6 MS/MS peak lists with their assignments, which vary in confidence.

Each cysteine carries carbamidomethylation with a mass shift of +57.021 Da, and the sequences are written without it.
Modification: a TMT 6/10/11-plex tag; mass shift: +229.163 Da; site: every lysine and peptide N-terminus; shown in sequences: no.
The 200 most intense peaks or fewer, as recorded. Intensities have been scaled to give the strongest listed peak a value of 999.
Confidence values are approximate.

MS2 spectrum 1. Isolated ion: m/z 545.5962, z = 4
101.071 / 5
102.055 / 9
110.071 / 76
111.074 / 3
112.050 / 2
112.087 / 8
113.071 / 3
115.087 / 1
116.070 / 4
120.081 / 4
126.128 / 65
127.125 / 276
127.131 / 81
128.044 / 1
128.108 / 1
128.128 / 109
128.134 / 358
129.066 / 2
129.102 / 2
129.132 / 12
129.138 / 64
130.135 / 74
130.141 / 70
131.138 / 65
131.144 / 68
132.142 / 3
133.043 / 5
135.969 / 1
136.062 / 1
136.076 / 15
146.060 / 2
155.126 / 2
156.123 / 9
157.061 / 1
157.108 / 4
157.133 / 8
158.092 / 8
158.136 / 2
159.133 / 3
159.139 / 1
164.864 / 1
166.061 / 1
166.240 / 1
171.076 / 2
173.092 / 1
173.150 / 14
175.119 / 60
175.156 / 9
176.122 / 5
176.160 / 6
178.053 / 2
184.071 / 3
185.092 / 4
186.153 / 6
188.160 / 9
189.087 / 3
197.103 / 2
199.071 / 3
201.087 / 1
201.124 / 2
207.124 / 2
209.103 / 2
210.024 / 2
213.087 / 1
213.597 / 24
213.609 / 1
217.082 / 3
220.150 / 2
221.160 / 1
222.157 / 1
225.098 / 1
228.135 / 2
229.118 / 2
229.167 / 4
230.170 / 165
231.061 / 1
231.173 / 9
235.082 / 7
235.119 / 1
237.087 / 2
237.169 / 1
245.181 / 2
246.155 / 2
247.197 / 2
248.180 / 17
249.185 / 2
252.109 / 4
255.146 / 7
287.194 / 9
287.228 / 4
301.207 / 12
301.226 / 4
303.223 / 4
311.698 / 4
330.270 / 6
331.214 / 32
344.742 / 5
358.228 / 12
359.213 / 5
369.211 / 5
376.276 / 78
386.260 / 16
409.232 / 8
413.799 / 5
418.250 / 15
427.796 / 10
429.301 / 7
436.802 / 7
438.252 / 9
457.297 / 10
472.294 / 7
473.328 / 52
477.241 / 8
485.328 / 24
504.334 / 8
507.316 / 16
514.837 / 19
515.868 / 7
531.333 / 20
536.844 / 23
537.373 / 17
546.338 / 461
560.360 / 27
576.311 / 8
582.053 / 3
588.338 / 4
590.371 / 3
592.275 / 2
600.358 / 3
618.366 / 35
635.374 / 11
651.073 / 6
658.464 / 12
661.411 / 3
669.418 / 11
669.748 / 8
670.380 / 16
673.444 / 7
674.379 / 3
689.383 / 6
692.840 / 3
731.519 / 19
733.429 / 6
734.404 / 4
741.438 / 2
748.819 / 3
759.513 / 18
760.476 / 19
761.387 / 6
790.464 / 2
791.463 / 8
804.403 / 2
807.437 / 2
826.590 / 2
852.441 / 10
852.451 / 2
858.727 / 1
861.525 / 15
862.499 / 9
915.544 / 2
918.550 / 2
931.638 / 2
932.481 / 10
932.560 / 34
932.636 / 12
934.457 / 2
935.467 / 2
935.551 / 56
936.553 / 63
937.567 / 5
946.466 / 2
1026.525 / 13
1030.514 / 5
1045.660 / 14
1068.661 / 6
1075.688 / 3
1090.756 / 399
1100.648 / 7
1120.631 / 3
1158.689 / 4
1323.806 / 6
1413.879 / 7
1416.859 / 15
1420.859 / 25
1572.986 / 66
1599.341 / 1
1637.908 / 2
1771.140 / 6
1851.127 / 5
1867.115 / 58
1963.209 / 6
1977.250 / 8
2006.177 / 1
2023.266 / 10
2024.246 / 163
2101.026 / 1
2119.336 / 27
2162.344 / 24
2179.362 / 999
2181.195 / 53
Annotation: y1 at 175.119, y3 2+ at 344.742, y4 at 759.513, b1 at 301.207, b11 at 1323.806, b12 at 1420.859, y1-H2O at 157.108, y1-NH3 at 158.092, precursor at 2179.362, immonium R-NH3 at 112.087, cleaved tag at 230.170, reporter at 126.128, reporter at 127.125, reporter at 127.131, reporter at 128.128, reporter at 128.134, reporter at 129.132, reporter at 129.138, reporter at 130.135, reporter at 130.141, reporter at 131.138, reporter at 131.144, reporter iso1 at 132.142, y1 iso1 at 176.122, cleaved tag iso1 at 231.173
Rank 1: ALLTSTIPLSPPAKRR (prob. 90%)
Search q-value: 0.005
Species: Homo sapiens

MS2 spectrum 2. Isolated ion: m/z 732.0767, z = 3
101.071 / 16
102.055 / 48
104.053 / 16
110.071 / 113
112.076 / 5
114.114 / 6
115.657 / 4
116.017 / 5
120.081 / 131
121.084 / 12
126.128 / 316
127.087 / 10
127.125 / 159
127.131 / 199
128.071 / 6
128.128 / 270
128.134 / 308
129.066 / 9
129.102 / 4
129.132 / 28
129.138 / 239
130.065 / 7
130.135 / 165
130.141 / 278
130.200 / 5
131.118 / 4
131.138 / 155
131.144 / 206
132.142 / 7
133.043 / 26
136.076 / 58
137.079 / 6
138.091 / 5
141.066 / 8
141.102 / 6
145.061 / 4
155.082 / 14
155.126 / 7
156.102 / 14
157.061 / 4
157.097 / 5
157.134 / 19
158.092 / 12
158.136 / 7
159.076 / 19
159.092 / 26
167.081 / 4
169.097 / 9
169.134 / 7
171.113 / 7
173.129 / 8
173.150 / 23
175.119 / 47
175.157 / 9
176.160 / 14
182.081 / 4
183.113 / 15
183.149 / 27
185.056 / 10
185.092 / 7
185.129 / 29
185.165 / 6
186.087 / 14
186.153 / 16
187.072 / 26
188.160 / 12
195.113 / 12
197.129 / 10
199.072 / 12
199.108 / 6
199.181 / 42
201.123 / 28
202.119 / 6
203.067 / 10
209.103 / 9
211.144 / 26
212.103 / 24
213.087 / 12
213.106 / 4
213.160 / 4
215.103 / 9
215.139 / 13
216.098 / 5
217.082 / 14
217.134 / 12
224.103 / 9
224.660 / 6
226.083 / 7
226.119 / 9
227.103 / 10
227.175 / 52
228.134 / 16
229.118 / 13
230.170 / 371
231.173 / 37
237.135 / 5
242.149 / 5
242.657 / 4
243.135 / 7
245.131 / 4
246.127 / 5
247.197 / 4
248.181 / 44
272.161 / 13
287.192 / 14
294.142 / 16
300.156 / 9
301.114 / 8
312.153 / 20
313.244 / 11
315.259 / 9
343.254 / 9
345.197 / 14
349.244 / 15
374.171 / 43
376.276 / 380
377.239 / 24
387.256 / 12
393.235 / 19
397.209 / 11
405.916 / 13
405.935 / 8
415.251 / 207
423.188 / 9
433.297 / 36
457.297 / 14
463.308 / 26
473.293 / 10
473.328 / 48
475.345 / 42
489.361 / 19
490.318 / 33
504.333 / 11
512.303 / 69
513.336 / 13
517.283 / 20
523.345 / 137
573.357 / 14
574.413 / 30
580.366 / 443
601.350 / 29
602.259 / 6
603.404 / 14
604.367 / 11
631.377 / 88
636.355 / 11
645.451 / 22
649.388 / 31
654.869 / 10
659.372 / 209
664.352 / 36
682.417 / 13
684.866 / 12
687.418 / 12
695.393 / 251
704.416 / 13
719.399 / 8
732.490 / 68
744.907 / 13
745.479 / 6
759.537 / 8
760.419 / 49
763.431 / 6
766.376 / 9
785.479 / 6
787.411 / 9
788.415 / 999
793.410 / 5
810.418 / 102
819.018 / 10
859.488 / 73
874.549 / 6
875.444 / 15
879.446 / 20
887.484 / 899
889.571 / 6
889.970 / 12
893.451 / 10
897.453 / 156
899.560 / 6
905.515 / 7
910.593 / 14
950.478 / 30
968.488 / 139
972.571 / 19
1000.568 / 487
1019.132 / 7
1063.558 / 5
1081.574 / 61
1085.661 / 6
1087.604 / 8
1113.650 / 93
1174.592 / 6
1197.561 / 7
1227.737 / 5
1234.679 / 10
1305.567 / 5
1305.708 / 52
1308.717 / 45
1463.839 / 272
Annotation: y1 at 376.276, y2 at 523.345, y3 at 580.366, y4 at 695.393, y5 at 810.418, y6 at 897.453, y7 at 968.488, y8 at 1081.574, b1 at 287.192, b2 at 415.251, b3 at 512.303, b4 at 659.372, b5 at 788.415, b6 at 887.484, b7 at 1000.568, b8 at 1113.650, y6-H2O at 879.446, y7-H2O at 950.478, y8-H2O at 1063.558, a2 at 387.256, a4 at 631.377, a5 at 760.419, a6 at 859.488, a7 at 972.571, a8 at 1085.661, AS-H2O internal at 141.066, IA-CO internal at 157.134, AS internal at 159.076, SD-H2O internal at 185.056, IA internal at 185.129, VL-CO internal at 185.165, LI-CO internal at 199.181, EV-CO internal at 201.123, SD internal at 203.067, VL internal at 213.160, PF-CO internal at 217.134, QP internal at 226.119, LI internal at 227.175, EV internal at 229.118, PF internal at 245.131, IAS internal at 272.161, PFE internal at 374.171, immonium Q at 101.071, immonium E at 102.055, immonium F at 120.081, cleaved tag at 230.170, reporter at 126.128, reporter at 127.125, reporter at 127.131, reporter at 128.128, reporter at 128.134, reporter at 129.132, reporter at 129.138, reporter at 130.135, reporter at 130.141, reporter at 131.138, reporter at 131.144, immonium F iso1 at 121.084, reporter iso1 at 132.142, cleaved tag iso1 at 231.173
Rank 1: GQPFEVLIIASDDGFK (prob. 99%)
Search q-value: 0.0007
Species: Homo sapiens

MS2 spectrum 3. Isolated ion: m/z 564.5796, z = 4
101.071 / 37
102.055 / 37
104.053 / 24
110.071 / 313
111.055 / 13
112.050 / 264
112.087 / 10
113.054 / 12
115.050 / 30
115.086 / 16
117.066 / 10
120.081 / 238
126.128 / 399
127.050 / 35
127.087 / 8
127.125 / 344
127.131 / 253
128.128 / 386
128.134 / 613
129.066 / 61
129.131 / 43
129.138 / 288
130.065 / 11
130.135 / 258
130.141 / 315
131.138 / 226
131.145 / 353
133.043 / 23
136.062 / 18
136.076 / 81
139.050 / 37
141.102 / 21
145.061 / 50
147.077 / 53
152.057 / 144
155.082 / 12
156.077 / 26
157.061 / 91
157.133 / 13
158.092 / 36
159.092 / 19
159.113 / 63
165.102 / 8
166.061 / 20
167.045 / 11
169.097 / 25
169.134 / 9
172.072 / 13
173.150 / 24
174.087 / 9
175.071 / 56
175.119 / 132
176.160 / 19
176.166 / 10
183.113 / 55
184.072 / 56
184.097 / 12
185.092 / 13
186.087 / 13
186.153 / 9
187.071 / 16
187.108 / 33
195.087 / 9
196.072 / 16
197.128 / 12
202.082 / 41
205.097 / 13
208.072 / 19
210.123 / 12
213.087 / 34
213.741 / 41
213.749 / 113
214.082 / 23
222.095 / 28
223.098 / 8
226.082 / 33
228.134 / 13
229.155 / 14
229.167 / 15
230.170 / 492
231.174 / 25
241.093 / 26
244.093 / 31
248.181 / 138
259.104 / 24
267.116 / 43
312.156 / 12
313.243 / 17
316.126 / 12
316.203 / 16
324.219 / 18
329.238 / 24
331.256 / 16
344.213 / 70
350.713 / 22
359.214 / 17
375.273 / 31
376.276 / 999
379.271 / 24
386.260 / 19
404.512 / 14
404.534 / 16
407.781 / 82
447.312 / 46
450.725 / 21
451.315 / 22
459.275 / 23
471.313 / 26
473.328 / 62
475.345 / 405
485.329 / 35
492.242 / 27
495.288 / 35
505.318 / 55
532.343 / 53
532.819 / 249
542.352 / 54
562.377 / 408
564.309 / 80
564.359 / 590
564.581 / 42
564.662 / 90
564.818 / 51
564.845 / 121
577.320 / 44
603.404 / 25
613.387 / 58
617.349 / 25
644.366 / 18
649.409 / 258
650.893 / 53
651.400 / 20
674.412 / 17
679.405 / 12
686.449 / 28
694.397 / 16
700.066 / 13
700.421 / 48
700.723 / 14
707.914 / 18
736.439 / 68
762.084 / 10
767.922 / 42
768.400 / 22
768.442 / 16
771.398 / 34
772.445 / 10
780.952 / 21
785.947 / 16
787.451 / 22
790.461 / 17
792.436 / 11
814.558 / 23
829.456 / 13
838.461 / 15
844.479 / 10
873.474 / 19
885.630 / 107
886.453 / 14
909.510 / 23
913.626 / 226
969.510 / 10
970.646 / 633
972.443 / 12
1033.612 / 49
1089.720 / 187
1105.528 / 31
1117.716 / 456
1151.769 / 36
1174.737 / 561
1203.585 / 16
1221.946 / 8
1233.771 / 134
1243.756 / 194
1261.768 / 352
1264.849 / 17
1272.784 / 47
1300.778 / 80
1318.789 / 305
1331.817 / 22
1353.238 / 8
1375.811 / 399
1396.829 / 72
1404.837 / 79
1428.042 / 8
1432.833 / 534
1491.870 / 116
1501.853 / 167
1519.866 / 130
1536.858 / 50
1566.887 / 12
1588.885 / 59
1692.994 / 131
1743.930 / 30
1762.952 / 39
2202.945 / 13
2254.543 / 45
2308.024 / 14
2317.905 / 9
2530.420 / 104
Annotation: y1 at 376.276, y2 at 475.345, y3 at 562.377, y4 at 649.409, y5 at 736.439, b8 at 1519.866, y4-H2O 2+ at 316.203, b8-H2O at 1501.853, b9-H2O at 1588.885, b10-H2O 2+ at 838.461, b11-H2O at 1762.952, a8 at 1491.870, precursor 4+ at 564.581, immonium M at 104.053, immonium H at 110.071, immonium R-NH3 at 112.087, immonium F at 120.081, cleaved tag at 230.170, reporter at 126.128, reporter at 127.125, reporter at 127.131, reporter at 128.128, reporter at 128.134, reporter at 129.131, reporter at 129.138, reporter at 130.135, reporter at 130.141, reporter at 131.138, reporter at 131.145, cleaved tag iso1 at 231.174
Rank 1: TMKM(+15.99)IHFRSSSVK (prob. 45%); alternatively TM(+15.99)KMIHFRSSSVK (prob. 45%)
Positional isomers that this scan does not fully resolve.
Species: Homo sapiens

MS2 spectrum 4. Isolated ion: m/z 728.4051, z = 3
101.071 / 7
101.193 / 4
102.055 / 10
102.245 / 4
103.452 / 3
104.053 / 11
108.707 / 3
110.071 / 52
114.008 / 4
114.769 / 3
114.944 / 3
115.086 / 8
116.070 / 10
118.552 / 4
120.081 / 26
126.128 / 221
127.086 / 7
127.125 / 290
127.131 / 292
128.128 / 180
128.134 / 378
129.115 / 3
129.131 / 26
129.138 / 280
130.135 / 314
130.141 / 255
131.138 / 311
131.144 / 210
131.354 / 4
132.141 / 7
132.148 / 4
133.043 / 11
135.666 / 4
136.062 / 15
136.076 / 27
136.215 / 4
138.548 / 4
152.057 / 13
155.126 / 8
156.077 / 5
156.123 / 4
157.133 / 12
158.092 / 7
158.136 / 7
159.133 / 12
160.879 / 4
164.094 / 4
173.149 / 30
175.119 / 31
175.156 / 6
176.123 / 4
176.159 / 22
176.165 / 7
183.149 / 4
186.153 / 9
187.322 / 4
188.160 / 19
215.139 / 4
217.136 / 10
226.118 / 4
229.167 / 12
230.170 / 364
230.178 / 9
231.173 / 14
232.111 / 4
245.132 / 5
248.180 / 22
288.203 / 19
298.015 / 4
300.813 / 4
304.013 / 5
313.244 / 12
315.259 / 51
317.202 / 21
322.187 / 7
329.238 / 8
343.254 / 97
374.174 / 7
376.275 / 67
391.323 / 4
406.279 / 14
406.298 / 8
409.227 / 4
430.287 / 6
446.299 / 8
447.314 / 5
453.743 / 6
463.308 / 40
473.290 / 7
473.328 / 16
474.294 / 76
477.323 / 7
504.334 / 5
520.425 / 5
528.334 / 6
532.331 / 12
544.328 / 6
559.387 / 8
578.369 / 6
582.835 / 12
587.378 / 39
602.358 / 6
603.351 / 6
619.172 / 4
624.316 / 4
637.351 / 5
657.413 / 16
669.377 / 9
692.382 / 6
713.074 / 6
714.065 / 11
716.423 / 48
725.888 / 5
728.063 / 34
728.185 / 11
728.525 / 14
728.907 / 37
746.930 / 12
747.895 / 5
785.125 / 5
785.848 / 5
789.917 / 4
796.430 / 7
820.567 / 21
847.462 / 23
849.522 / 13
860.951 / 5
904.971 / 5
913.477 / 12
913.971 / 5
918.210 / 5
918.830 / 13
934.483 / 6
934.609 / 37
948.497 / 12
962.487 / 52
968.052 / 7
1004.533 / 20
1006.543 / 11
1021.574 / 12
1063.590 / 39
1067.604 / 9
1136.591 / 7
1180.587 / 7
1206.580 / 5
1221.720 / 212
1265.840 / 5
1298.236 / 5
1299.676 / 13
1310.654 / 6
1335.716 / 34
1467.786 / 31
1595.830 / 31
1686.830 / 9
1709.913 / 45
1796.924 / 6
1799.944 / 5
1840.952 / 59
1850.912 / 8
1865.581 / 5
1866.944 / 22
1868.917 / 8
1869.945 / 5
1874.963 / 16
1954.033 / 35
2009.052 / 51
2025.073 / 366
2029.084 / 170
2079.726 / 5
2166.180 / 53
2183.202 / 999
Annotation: y1 at 376.275, y2 at 463.308, y3 at 820.567, y4 at 934.609, y5 2+ at 532.331, y7 at 1221.720, y9 at 1467.786, y11 at 1709.913, y12 at 1840.952, b1 at 343.254, b2 at 474.294, b3 at 587.378, b4 at 716.423, b5 at 847.462, b6 at 962.487, b11 2+ at 860.951, y7-H2O 2+ at 602.358, y9-NH3 2+ at 725.888, y10-H2O 2+ at 789.917, a1 at 315.259, a2 at 446.299, a3 at 559.387, precursor at 2183.202, MIE internal at 374.174, immonium E at 102.055, immonium M at 104.053, cleaved tag at 230.170, reporter at 126.128, reporter at 127.125, reporter at 127.131, reporter at 128.128, reporter at 128.134, reporter at 129.131, reporter at 129.138, reporter at 130.135, reporter at 130.141, reporter at 131.138, reporter at 131.144, reporter iso1 at 132.141, reporter iso1 at 132.148, cleaved tag iso1 at 231.173
Rank 1: LMIEMDGTENKSK (prob. 99%)
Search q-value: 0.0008
Species: Homo sapiens

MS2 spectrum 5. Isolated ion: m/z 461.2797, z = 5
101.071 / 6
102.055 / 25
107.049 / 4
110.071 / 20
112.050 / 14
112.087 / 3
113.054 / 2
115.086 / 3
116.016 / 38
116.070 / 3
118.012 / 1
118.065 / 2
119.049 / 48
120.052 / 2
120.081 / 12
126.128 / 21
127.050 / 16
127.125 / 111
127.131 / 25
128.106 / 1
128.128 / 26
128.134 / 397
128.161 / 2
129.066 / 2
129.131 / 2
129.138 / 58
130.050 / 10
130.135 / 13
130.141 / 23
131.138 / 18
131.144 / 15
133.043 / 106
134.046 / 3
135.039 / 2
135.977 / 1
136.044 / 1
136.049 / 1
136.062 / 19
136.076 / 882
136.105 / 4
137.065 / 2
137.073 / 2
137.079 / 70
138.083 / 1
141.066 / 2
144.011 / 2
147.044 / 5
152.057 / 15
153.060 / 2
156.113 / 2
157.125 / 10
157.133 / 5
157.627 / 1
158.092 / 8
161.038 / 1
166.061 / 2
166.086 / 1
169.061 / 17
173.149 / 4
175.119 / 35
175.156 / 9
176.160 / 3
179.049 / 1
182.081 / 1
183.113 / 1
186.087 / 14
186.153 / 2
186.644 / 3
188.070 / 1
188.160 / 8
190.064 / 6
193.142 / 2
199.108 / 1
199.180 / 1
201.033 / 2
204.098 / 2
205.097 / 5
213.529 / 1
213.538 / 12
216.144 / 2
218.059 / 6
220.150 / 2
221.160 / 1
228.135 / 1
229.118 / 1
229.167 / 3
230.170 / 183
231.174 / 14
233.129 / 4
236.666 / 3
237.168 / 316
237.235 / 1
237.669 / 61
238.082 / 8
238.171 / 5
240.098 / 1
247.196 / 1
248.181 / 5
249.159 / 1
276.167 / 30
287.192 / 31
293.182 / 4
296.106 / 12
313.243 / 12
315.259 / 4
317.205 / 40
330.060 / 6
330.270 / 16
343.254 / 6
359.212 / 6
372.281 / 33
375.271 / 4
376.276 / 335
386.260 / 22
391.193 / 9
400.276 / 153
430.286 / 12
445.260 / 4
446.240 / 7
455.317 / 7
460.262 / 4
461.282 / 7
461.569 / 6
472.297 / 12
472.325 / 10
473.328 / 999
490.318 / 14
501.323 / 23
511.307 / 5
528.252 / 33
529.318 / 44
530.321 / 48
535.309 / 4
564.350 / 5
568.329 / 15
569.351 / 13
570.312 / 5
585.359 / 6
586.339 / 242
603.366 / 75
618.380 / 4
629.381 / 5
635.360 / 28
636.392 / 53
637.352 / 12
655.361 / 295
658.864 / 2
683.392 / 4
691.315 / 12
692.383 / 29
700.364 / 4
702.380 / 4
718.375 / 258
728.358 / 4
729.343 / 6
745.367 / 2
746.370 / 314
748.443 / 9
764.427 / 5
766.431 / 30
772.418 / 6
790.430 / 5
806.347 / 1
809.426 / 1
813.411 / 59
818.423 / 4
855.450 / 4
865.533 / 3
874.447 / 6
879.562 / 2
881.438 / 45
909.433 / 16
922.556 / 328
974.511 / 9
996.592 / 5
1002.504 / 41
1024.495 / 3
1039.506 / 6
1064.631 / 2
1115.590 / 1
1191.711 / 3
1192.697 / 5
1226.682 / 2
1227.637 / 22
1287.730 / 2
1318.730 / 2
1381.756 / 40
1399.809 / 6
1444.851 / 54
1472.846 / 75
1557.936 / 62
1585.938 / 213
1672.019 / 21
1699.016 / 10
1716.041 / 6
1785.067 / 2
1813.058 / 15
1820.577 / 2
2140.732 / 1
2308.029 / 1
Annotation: y1 at 376.276, y2 at 490.318, b5 at 874.447, b6 at 1002.504, b7 at 1115.590, b8 at 1472.846, b9 at 1585.938, b9 3+ at 529.318, b10 at 1699.016, b11 at 1813.058, a6 at 974.511, a8 at 1444.851, a9 at 1557.936, a11 at 1785.067, precursor 5+ at 461.282, immonium Q at 101.071, immonium E at 102.055, immonium R-NH3 at 112.087, cleaved tag at 230.170, reporter at 126.128, reporter at 127.125, reporter at 127.131, reporter at 128.128, reporter at 128.134, reporter at 129.131, reporter at 129.138, reporter at 130.135, reporter at 130.141, reporter at 131.138, reporter at 131.144, cleaved tag iso1 at 231.174
Rank 1: TEEREQIKLLNNK (prob. 90%)
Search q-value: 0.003
Species: Homo sapiens

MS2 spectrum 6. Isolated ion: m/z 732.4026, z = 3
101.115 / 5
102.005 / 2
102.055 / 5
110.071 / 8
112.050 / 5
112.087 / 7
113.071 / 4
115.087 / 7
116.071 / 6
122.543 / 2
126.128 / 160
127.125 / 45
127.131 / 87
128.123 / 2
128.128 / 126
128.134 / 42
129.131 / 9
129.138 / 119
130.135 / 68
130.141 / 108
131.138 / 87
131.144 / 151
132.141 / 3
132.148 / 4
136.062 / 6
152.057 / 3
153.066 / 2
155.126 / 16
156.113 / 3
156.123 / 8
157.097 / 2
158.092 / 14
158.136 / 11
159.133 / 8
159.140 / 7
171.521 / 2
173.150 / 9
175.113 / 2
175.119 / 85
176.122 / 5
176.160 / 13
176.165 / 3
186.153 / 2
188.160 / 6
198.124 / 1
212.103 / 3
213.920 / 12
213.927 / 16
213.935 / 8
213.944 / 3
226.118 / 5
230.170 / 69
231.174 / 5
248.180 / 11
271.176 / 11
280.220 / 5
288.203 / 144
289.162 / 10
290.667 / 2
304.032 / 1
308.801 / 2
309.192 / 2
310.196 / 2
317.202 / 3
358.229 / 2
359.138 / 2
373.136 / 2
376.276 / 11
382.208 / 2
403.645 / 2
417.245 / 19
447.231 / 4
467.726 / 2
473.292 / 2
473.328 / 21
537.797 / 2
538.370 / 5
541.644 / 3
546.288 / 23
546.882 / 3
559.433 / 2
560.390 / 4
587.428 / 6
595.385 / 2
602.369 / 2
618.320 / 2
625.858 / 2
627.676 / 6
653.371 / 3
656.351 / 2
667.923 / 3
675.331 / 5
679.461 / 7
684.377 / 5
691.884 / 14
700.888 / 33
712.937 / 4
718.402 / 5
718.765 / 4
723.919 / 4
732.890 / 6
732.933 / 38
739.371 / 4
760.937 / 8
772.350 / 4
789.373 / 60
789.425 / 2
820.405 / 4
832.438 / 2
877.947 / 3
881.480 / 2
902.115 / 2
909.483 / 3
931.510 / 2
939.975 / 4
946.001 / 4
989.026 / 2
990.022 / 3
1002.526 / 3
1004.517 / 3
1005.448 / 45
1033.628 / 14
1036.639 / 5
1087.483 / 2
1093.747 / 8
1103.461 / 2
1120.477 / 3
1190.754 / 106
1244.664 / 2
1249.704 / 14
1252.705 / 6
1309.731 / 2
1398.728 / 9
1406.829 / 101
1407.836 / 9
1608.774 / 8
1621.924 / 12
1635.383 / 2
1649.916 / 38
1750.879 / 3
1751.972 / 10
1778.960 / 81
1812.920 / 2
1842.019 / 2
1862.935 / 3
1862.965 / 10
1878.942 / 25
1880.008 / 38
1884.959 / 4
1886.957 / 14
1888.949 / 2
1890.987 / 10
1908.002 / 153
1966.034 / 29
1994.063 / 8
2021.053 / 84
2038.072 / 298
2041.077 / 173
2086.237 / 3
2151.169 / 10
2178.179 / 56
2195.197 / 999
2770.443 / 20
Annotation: y1 at 175.119, y2 at 288.203, y3 at 417.245, y4 at 546.288, y5 at 675.331, y6 at 789.373, y8 at 1005.448, y9 at 1120.477, y10 2+ at 739.371, y11 at 1608.774, b1 at 587.428, b3 2+ at 538.370, b4 at 1190.754, b6 at 1406.829, b7 2+ at 760.937, b8 at 1649.916, b9 at 1778.960, b10 at 1908.002, y1-NH3 at 158.092, y2-NH3 at 271.176, y6-NH3 at 772.350, b10-NH3 at 1890.987, b11-NH3 2+ at 1002.526, a1 at 559.433, a8 at 1621.924, a10 at 1880.008, precursor at 2195.197, NEE internal at 373.136, immonium E at 102.055, immonium R-NH3 at 112.087, cleaved tag at 230.170, reporter at 126.128, reporter at 127.125, reporter at 127.131, reporter at 128.123, reporter at 128.128, reporter at 128.134, reporter at 129.131, reporter at 129.138, reporter at 130.135, reporter at 130.141, reporter at 131.138, reporter at 131.144, reporter iso1 at 132.141, reporter iso1 at 132.148, y1 iso1 at 176.122, cleaved tag iso1 at 231.174, b6 iso1 at 1407.836
Rank 1: KMKDTDNEEEIR (prob. 99%)
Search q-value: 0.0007
Species: Homo sapiens

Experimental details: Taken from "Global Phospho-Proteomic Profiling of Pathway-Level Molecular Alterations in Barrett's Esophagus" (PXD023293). Sample from Homo sapiens. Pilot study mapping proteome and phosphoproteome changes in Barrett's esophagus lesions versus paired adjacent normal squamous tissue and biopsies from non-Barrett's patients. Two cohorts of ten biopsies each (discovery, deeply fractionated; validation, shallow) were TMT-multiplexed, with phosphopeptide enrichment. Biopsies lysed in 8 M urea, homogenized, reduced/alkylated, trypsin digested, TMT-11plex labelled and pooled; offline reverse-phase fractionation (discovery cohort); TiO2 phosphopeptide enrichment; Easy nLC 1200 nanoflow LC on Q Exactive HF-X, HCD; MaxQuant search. Digestion enzyme: trypsin. Spectra were acquired on Q Exactive HF-X. The software merged each recognised isotope cluster into one peak at charge 1.